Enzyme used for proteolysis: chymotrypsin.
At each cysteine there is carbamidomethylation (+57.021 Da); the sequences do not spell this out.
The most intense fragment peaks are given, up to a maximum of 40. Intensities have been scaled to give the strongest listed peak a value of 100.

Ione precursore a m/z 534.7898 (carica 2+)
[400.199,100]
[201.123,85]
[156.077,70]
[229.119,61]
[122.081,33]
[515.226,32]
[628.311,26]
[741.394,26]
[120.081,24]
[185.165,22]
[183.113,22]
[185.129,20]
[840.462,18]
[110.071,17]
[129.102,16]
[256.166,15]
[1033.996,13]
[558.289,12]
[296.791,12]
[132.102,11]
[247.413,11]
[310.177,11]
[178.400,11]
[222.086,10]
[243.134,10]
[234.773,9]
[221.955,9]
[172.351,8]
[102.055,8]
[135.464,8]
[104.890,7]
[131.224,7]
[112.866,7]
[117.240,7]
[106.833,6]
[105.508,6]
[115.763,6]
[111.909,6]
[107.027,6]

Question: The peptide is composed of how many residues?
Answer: Peptide length = 9 residues.

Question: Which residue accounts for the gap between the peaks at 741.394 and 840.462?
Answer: The interval measures 99.068 and matches valine (V), residue mass 99.068.

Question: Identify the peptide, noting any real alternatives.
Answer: {"EVVLIDPFH": 0.99}

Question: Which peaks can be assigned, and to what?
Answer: 400.199 = y3, 201.123 = a2, 156.077 = y1, 229.119 = b2, 515.226 = y4, 628.311 = y5, 741.394 = y6, 120.081 = imm. F, 840.462 = y7, 110.071 = imm. H, 310.177 = b3-H2O, 102.055 = a1